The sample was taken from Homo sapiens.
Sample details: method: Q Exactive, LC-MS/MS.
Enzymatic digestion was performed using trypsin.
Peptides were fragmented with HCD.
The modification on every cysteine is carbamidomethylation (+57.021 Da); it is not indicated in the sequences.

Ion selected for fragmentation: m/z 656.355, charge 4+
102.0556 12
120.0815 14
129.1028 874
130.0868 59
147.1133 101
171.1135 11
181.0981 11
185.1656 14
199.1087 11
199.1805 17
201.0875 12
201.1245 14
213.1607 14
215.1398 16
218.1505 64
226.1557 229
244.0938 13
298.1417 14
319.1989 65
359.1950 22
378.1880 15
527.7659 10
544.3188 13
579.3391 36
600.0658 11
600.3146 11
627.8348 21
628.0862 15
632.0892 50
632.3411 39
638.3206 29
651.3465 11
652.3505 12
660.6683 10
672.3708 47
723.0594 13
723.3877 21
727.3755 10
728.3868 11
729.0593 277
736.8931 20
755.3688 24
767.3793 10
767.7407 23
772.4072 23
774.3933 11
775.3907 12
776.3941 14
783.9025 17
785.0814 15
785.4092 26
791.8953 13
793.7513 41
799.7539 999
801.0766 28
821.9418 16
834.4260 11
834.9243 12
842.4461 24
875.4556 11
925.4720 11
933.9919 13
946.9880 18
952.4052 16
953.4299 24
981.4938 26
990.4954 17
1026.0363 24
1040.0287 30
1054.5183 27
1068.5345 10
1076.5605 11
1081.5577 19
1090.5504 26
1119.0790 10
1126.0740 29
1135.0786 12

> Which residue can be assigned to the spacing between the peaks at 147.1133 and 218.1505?
A residue mass of 71.0371, that of alanine (A), matches the observed gap of 71.0372.

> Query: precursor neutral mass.
A neutral mass of 2621.391 Da follows from (m/z − 1.00728) × 4.

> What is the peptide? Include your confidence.
PKPN[+0.9840]GRTVEVAEGEAVRTPQSVTAK
Probability correct: 99%

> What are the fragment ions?
102.0556: immonium E, 129.1028: y1-18, 130.0868: y1-17, 147.1133: y1, 171.1135: internal VA, 181.0981: internal TP-18, 199.1087: internal TP, 201.0875: internal AE, 201.1245: y2-17, 218.1505: y2, 226.1557: b2, 319.1989: y3, 359.1950: internal SVTA, 579.3391: y11^2, 600.0658: y23^4, 600.3146: y23^4 13C, 632.0892: y24^4, 632.3411: y24^4 13C, 672.3708: y13^2, 728.3868: y14-17^2, 729.0593: y21^3, 736.8931: y14^2, 772.4072: y15^2, 799.7539: y23^3, 821.9418: y16^2, 842.4461: y24^3, 946.9880: b18^2